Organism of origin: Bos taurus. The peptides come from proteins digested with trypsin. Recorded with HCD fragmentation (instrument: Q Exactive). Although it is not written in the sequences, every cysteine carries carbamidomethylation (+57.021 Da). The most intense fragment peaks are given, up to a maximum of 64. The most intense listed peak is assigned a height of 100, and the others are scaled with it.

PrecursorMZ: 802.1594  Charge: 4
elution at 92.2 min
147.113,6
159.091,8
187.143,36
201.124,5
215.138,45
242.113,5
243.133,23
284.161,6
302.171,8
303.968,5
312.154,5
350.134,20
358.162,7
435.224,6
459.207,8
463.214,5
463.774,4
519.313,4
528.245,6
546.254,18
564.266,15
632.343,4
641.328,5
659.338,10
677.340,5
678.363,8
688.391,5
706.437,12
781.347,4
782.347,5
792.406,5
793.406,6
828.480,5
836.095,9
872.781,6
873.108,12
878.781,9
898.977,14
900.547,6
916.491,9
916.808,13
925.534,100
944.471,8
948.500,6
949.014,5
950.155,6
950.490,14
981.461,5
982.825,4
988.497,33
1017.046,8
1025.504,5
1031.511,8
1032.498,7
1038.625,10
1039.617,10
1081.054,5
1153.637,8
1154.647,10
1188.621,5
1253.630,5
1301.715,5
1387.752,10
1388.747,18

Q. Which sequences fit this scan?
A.
#1 IEDTLQMDVQHVSSQESLQHVLTAGLQAK, 0.99

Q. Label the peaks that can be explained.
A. {"147.113": "y1", "688.391": "y7", "900.547": "y9", "519.313": "y10++", "898.977": "y17++", "948.500": "y18++", "1017.046": "y19++", "678.363": "y19+++", "1081.054": "y20++", "792.406": "y22+++", "1253.630": "y23++", "836.095": "y23+++", "878.781": "y24+++", "950.155": "y26+++", "988.497": "y27+++", "1031.511": "y28+++", "243.133": "b2", "358.162": "b3", "459.207": "b4", "201.124": "y2-NH3", "215.138": "a2", "950.490": "y26+++ 13C"}
Looks chimeric with: TISFDIPPQEILTK [z=2] - b3 302.171, b5 564.266, y7 828.480, y8 925.534, y10 1153.637, y12 1387.752